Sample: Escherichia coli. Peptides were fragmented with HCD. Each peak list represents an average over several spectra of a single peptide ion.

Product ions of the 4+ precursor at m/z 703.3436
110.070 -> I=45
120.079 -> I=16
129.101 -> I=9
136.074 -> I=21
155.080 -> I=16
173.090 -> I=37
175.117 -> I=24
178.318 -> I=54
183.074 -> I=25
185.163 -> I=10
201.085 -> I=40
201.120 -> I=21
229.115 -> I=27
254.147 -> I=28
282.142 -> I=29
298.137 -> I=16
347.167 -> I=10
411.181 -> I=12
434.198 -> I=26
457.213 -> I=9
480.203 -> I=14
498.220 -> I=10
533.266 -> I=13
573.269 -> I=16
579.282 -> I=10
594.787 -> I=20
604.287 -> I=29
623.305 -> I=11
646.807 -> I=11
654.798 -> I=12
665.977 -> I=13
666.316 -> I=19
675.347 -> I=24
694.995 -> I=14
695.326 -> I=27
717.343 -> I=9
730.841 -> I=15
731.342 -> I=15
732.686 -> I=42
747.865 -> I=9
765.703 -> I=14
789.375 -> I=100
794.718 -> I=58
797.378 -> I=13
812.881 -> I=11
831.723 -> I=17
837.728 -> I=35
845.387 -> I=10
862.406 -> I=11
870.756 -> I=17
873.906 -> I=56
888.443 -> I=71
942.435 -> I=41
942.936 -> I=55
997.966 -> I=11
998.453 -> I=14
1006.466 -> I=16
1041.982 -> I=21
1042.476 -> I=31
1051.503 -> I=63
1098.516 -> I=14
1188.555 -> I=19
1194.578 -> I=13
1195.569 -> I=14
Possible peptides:
1. EAVESVLAQHGLADCVHYVGQAVSGDR, 99%
Explained intensity: 74% | Bond coverage: 19 of 26 | Organism: Escherichia coli | Stretches of unproven order: E1-A2, L12-V16, G20-Q21, G25-D26
Ions assigned:
110.070 -> I=45 "Imm-H"
120.079 -> I=16 "unassigned"
129.101 -> I=9 "unassigned"
136.074 -> I=21 "Imm-Y"
155.080 -> I=16 "unassigned"
173.090 -> I=37 "a(2)"
175.117 -> I=24 "y(1)"
178.318 -> I=54 "unassigned"
183.074 -> I=25 "b(2)-H2O"
185.163 -> I=10 "unassigned"
201.085 -> I=40 "b(2)"
201.120 -> I=21 "int VE-CO"
229.115 -> I=27 "int VE"
254.147 -> I=28 "unassigned"
282.142 -> I=29 "b(3)-H2O"
298.137 -> I=16 "unassigned"
347.167 -> I=10 "y(3)"
411.181 -> I=12 "b(4)-H2O"
434.198 -> I=26 "y(4)"
457.213 -> I=9 "int HYVG"
480.203 -> I=14 "unassigned"
498.220 -> I=10 "b(5)-H2O"
533.266 -> I=13 "y(5)"
573.269 -> I=16 "unassigned"
579.282 -> I=10 "unassigned"
594.787 -> I=20 "y(11)²⁺"
604.287 -> I=29 "y(6)"
623.305 -> I=11 "unassigned"
646.807 -> I=11 "unassigned"
654.798 -> I=12 "unassigned"
665.977 -> I=13 "unassigned"
666.316 -> I=19 "unassigned"
675.347 -> I=24 "unassigned"
694.995 -> I=14 "y(20)³⁺"
695.326 -> I=27 "y(20)³⁺+i"
717.343 -> I=9 "unassigned"
730.841 -> I=15 "unassigned"
731.342 -> I=15 "unassigned"
732.686 -> I=42 "y(21)³⁺"
747.865 -> I=9 "unassigned"
765.703 -> I=14 "y(22)³⁺"
789.375 -> I=100 "y(8)"
794.718 -> I=58 "y(23)³⁺"
797.378 -> I=13 "unassigned"
812.881 -> I=11 "unassigned"
831.723 -> I=17 "unassigned"
837.728 -> I=35 "y(24)³⁺"
845.387 -> I=10 "y(16)²⁺"
862.406 -> I=11 "unassigned"
870.756 -> I=17 "y(25)³⁺"
873.906 -> I=56 "y(17)²⁺"
888.443 -> I=71 "y(9)"
942.435 -> I=41 "y(18)²⁺"
942.936 -> I=55 "y(18)²⁺+i"
997.966 -> I=11 "y(19)-NH3²⁺"
998.453 -> I=14 "y(19)-NH3²⁺+i"
1006.466 -> I=16 "y(19)²⁺"
1041.982 -> I=21 "y(20)²⁺"
1042.476 -> I=31 "y(20)²⁺+i"
1051.503 -> I=63 "y(10)"
1098.516 -> I=14 "y(21)²⁺"
1188.555 -> I=19 "y(11)"
1194.578 -> I=13 "unassigned"
1195.569 -> I=14 "unassigned"